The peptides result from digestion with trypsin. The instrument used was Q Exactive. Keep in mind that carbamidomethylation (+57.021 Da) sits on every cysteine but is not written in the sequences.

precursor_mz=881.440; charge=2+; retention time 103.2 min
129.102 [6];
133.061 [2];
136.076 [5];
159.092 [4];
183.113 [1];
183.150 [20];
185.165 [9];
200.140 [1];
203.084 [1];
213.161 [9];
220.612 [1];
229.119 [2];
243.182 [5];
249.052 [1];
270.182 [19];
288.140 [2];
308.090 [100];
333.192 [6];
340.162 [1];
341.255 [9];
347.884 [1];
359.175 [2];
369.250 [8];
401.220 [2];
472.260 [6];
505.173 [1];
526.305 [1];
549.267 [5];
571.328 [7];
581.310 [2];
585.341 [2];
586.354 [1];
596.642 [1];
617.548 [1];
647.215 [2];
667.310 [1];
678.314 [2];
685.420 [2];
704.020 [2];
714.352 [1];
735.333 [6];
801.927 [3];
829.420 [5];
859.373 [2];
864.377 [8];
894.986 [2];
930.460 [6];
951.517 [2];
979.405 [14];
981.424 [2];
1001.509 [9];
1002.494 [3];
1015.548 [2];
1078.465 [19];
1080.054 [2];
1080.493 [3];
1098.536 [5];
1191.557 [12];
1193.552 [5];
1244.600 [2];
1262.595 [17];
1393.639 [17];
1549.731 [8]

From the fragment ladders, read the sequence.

Precursor m/z 881.440, charge 2+, neutral mass 1760.865 Da.

y fragments, read from the C-terminus, starting with one water and one proton (19.018):
y2 333.192: +314.174 = perhaps K + W (order unknown)
y4 549.267: +216.075 = perhaps D + T, or E + S (order unknown)
y5 678.314: +129.047 = E
y6 735.333: +57.019 = G
y7 864.377: +129.044 = E
y8 979.405: +115.028 = D
y9 1078.465: +99.060 = V
y10 1191.557: +113.092 = L/I
y11 1262.595: +71.038 = A
y12 1393.639: +131.044 = M
y(n) 1549.731: +156.092 = perhaps R, or G + V (order unknown)
Difference between MH+ and the last y ion: 212.14 = perhaps L/I + V (order unknown)

b ladder, read from the N-terminal end, beginning with a proton (1.007):
b2 213.161: +212.154 = perhaps L/I + V (order unknown)
b3 270.182: +57.021 = G
b4 369.250: +99.068 = V
b6 571.328: +202.078 = perhaps A + M, or D + S, or T + T (order unknown)

The steps fix [gap 212.154]GVMALVDEGE[gap 216.075][gap 314.174], where a mass stands for residues that they leave open. Read L as L or I.

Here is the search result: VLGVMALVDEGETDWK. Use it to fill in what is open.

VL weighs 212.152, for the gap of 212.154.
TD weighs 216.075, for the gap of 216.075.
WK weighs 314.174, for the gap of 314.174.
Total: 1760.865 Da calculated, 1760.865 Da from the precursor.

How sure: firm
Peak labels:
129.10,y1-H2O
159.09,imm(W)
185.17,a2
203.08,MA internal
213.16,b2
270.18,b3
288.14,GVM internal
333.19,y2
341.26,a4
359.18,GVMA internal
369.25,b4
401.22,LGVM internal
549.27,y4
571.33,b6
678.31,y5
735.33,y6
864.38,y7
979.41,y8
1078.47,y9
1191.56,y10
1244.60,y11-H2O
1262.60,y11
1393.64,y12
1549.73,y14